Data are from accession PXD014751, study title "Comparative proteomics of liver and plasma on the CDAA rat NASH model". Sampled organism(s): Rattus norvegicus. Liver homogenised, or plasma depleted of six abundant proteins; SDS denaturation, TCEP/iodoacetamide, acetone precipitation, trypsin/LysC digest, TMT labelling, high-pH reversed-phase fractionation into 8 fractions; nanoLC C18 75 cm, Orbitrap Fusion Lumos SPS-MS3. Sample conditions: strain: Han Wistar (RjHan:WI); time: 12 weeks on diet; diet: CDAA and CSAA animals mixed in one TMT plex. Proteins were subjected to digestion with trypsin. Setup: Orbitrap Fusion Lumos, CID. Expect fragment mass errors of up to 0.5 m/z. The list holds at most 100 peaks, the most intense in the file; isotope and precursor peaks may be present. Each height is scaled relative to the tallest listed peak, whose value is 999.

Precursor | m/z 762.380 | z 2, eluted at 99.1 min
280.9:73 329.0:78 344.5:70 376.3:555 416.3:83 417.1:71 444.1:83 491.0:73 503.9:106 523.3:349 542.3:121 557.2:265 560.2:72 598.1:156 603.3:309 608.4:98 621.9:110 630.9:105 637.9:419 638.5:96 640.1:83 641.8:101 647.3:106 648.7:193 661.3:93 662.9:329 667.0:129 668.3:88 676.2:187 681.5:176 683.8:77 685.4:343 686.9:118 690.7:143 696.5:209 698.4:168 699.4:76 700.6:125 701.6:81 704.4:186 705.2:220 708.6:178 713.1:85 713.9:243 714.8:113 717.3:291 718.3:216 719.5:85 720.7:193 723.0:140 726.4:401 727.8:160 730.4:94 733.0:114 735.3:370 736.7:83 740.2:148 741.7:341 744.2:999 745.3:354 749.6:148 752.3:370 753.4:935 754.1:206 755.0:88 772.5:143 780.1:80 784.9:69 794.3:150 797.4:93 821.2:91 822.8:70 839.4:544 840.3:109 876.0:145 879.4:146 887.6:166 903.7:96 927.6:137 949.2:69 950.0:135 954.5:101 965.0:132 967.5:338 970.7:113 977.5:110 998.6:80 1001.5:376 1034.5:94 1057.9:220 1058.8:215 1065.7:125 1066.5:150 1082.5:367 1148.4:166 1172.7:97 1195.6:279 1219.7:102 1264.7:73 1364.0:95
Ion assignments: 376.3 y1, 523.3 y2, 752.3 y4, 839.4 y5, 967.5 y6, 1082.5 y7, 1195.6 y8, 662.9 y9^2+, 329.0 b3, 557.2 b5, 685.4 b6, 1001.5 b9, 1148.4 b10, 668.3 b6-17, 753.4 precursor-18^2+, 840.3 y5 M+1
Matches: {"AQEIDQSNDFK[TMT6plex]": "99%"}
Mods: a TMT 6/10/11-plex tag on K11
Molecular formula: C62[13C]4H103N16[15N]O24
Theoretical neutral mass: 1522.7466 Da
Share of listed intensity explained: 30%
Protein: Isovaleryl-CoA dehydrogenase, mitochondrial (Ivd, P12007)
Protein positions: 66-76
Species: Rattus norvegicus
Observed mass: 1522.745 Da